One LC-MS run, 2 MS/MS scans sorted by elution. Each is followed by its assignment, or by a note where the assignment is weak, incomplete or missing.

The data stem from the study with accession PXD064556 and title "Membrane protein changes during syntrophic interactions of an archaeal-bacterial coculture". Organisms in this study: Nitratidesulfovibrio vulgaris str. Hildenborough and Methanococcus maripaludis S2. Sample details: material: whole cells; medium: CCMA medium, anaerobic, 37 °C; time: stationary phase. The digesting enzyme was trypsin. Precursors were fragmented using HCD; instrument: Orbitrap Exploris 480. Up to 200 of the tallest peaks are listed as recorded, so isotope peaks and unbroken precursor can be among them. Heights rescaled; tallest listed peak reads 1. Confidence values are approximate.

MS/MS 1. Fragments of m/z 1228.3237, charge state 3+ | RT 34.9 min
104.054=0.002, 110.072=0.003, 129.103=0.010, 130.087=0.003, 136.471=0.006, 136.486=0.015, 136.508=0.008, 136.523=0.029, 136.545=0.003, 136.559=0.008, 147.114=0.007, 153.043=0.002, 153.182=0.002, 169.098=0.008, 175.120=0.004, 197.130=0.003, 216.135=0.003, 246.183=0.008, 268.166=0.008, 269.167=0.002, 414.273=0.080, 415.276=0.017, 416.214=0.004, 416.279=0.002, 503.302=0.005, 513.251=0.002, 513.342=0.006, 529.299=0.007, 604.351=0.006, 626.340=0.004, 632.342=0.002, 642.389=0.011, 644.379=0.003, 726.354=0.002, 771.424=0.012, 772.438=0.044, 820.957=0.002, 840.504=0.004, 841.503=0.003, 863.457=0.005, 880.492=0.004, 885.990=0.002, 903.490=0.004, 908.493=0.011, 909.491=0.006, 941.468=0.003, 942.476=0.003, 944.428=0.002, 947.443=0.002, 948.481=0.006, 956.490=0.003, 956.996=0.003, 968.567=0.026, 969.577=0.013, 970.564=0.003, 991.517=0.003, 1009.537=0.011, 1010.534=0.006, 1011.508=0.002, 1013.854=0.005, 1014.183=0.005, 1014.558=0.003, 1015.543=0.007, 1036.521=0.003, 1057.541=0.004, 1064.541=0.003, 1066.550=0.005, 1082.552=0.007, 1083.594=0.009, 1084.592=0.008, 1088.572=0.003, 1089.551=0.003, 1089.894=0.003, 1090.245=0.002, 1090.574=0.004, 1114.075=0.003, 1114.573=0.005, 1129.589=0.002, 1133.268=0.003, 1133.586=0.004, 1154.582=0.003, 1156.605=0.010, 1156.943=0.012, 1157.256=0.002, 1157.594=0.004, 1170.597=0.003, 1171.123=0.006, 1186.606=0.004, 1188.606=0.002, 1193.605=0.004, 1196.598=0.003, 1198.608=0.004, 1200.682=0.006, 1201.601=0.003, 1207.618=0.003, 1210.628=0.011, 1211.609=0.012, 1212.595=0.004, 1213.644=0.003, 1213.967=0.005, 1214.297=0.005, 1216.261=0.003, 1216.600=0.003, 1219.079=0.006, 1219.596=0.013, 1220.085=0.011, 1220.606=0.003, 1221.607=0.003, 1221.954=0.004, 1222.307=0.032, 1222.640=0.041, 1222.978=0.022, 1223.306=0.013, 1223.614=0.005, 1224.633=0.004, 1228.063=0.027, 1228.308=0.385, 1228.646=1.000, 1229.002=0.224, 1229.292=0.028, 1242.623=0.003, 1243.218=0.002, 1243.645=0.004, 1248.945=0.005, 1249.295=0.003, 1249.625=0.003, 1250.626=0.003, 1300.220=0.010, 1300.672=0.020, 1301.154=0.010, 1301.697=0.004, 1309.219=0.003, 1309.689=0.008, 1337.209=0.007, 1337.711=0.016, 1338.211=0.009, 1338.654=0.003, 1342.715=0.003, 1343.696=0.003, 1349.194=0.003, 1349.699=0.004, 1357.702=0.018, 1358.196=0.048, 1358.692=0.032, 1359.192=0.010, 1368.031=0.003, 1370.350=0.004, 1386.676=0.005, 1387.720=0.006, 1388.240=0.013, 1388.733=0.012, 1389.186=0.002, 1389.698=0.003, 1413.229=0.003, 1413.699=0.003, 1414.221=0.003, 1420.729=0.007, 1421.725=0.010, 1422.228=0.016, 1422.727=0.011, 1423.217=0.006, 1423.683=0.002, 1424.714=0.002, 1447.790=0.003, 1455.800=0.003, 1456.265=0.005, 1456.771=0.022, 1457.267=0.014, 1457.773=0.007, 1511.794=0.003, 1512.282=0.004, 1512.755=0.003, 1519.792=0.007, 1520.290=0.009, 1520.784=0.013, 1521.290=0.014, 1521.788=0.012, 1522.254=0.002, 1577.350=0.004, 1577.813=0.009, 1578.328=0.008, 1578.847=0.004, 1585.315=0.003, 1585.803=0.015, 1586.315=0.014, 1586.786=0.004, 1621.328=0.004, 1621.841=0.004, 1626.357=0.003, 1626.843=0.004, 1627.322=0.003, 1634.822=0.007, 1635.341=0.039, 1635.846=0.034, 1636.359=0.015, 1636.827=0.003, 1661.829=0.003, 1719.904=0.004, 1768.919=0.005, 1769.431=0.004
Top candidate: SKAELLEHTGYIITTLGENGSRIDN(+0.98)GAPVMVPAVK isolated at M+1
ID confidence: 65%
Not ruled out: SKAELLEHTGYIITTLGEN(+0.98)GSRIDNGAPVMVPAVK isolated at M+1 25%
Precursor neutral mass: 3681.949 Da (M+1 peak)
Peak identities, taking the likeliest candidate: 104.05 = Imm-M, 110.07 = Imm-H, 129.10 = y_1-H2O, 130.09 = y_1-NH3, 147.11 = y_1, 216.14 = b_2, 246.18 = y_2, 268.17 = APV internal, 269.17 = APV internal 13C, 414.27 = y_4, 415.28 = y_4 13C, 416.21 = b_4, 416.28 = y_4 13C2, 513.34 = y_5, 529.30 = b_5, 642.39 = b_6, 644.38 = y_6, 771.42 = b_7, 840.50 = y_8, 841.50 = y_8 13C, 863.46 = y_17++, 880.49 = a_8, 885.99 = b_16++, 908.49 = b_8, 909.49 = b_8 13C, 956.49 = y_19++, 957.00 = y_19++ 13C, 968.57 = y_10, 969.58 = y_10 13C, 991.52 = b_9-H2O, 1009.54 = b_9, 1010.53 = b_9 13C, 1064.54 = b_20++, 1066.55 = b_10, 1083.59 = y_11, 1084.59 = y_11 13C, 1114.08 = y_22++, 1114.57 = y_22++ 13C, 1198.61 = y_12, 1211.61 = b_11-H2O, 1212.60 = b_11-NH3, 1222.31 = precursor-NH3+++, 1222.64 = precursor-NH3+++ 13C, 1222.98 = precursor-NH3+++ 13C2, 1223.31 = precursor-NH3+++ 13C3, 1337.21 = y_26++, 1337.71 = y_26++ 13C, 1338.21 = y_26++ 13C2, 1342.72 = b_12, 1349.19 = b_25-NH3++, 1349.70 = b_25-NH3++ 13C, 1357.70 = b_25++, 1358.20 = b_25++ 13C, 1358.69 = b_25++ 13C2, 1359.19 = b_25++ 13C3, 1387.72 = y_27++, 1413.23 = b_27-NH3++, 1421.73 = b_27++, 1422.23 = b_27++ 13C, 1422.73 = b_27++ 13C2, 1423.22 = b_27++ 13C3, 1455.80 = b_13, 1456.27 = y_28++, 1456.77 = y_28++ 13C, 1457.27 = y_28++ 13C2, 1457.77 = y_28++ 13C3, 1511.79 = y_29-H2O++, 1519.79 = b_29++, 1520.29 = b_29++ 13C, 1520.78 = b_29++ 13C2, 1521.29 = b_29++ 13C3, 1577.35 = y_30++, 1585.32 = b_30++, 1585.80 = b_30++ 13C, 1586.32 = b_30++ 13C2, 1626.36 = b_31-NH3++, 1634.82 = b_31++

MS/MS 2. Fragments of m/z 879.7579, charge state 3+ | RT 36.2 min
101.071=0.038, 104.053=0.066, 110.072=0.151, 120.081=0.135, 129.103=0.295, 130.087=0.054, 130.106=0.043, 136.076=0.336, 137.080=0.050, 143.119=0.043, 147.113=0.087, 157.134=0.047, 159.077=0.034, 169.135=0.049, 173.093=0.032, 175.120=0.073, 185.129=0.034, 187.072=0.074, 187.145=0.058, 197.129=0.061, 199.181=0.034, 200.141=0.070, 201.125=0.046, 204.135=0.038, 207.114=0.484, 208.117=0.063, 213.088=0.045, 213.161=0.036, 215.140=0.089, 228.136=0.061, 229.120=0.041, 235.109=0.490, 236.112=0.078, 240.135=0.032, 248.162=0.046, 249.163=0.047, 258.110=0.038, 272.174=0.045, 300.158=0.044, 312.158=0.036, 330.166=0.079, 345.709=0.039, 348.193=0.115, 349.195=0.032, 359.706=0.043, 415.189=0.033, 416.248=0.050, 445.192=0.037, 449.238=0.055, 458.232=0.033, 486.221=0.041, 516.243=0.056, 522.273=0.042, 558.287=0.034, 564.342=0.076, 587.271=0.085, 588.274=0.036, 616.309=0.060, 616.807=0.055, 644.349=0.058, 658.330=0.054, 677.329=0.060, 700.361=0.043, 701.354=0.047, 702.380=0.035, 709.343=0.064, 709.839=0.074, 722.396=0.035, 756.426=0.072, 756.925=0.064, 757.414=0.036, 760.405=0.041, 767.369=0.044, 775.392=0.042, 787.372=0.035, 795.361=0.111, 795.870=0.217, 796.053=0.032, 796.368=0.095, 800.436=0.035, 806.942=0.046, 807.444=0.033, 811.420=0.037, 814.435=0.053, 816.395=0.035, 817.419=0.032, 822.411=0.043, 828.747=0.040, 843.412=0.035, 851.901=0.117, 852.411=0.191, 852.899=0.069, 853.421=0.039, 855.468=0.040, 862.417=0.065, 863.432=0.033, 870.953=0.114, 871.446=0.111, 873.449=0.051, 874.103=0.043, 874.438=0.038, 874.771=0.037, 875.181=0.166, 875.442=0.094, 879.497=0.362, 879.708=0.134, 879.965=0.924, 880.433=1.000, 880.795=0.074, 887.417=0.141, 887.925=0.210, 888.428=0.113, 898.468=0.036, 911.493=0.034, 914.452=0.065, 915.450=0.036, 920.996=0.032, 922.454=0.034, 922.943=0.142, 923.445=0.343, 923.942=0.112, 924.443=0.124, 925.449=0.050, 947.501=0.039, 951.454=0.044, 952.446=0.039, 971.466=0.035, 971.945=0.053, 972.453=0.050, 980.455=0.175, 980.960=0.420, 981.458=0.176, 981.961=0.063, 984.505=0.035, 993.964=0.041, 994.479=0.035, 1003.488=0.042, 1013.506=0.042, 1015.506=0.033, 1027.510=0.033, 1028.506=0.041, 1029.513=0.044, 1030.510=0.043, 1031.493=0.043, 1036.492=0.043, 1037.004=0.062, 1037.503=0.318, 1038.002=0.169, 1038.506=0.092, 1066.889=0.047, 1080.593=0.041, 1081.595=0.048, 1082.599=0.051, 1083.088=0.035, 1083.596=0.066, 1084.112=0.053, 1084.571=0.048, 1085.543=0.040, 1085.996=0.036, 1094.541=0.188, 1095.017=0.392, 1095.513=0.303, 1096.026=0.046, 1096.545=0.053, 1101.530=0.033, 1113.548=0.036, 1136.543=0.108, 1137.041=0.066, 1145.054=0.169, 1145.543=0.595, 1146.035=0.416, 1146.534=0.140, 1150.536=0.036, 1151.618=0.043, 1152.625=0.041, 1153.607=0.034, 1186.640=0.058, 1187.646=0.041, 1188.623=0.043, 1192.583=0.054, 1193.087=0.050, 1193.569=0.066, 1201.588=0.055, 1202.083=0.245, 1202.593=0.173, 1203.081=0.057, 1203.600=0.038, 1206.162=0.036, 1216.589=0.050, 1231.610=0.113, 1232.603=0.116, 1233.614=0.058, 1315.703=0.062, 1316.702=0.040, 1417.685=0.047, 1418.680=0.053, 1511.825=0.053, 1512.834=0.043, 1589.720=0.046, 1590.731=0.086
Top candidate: AYLTDLDAAIGDADHGINMDRGFGK isolated at M+1
ID confidence: 99%
Monoisotopic mass: 2635.2337 Da; Bonds covered: 15 of 24; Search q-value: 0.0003; Precursor neutral mass: 2636.252 Da (M+1 peak)
Peak identities: 104.05 = Imm-M, 110.07 = Imm-H, 120.08 = Imm-F, 129.10 = y_1-H2O, 130.09 = y_1-NH3, 130.11 = y_1-H2O 13C, 136.08 = Imm-Y, 137.08 = Imm-Y 13C, 147.11 = y_1, 204.14 = y_2, 207.11 = a_2, 208.12 = a_2 13C, 235.11 = b_2, 236.11 = b_2 13C, 258.11 = DAA internal, 300.16 = LDA internal, 312.16 = LTD-H2O internal, 330.17 = LTD internal, 348.19 = b_3, 349.20 = b_3 13C, 445.19 = TDLD internal, 449.24 = b_4, 616.31 = y_11++, 616.81 = y_11++ 13C, 709.34 = y_13++, 709.84 = y_13++ 13C, 795.36 = y_15++, 795.87 = y_15++ 13C, 796.37 = y_15++ 13C2, 851.90 = y_16++, 852.41 = y_16++ 13C, 863.43 = b_8, 887.42 = y_17++, 887.93 = y_17++ 13C, 888.43 = y_17++ 13C2, 922.94 = y_18++, 923.45 = y_18++ 13C, 923.94 = y_18++ 13C2, 924.44 = y_18++ 13C3, 971.47 = y_19-H2O++, 971.95 = y_19-NH3++, 972.45 = y_19-NH3++ 13C, 980.46 = y_19++, 980.96 = y_19++ 13C, 981.46 = y_19++ 13C2, 981.96 = y_19++ 13C3, 1028.51 = y_20-NH3++, 1029.51 = b_10-H2O, 1030.51 = b_10-H2O 13C, 1037.00 = y_20++, 1037.50 = y_9, 1038.51 = y_9 13C, 1086.00 = y_21-NH3++, 1094.54 = y_10, 1136.54 = y_22-NH3++, 1137.04 = y_22-NH3++ 13C, 1145.05 = y_22++, 1192.58 = y_23-H2O++, 1193.09 = y_23-H2O++ 13C, 1201.59 = y_23++, 1202.08 = y_23++ 13C, 1202.59 = y_23++ 13C2, 1231.61 = y_11, 1417.69 = y_13, 1418.68 = y_13 13C, 1589.72 = y_15, 1590.73 = y_15 13C